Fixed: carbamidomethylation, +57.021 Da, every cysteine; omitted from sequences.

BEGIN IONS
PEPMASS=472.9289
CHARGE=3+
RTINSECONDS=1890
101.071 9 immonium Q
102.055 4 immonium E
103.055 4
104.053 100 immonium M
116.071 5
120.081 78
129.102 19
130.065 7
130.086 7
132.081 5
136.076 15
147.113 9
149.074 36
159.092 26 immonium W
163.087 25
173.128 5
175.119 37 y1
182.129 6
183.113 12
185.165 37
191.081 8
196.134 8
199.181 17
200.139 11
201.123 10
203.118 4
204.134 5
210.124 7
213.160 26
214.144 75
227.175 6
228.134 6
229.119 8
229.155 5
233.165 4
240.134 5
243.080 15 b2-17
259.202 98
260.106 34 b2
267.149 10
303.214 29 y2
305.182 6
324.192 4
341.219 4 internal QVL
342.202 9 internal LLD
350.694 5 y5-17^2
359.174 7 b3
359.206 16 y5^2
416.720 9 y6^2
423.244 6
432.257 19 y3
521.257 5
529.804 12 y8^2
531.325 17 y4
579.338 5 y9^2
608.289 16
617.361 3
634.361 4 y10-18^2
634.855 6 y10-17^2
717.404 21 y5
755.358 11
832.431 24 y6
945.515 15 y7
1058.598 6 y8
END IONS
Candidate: MQVLLDWVEKR [99%]
Elemental formula: C64H105N17O17S
Precursor error: +3.8 ppm
Matched intensity: 41%
Bonds covered: 9 of 10
Precursor neutral mass: 1415.765 Da
Order not fixed by the main ion series: M1-Q2

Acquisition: Origin (species): Vibrio anguillarum. The protein sample was treated with trypsin for digestion. Spectra were acquired by HCD fragmentation; the instrument was Q Exactive.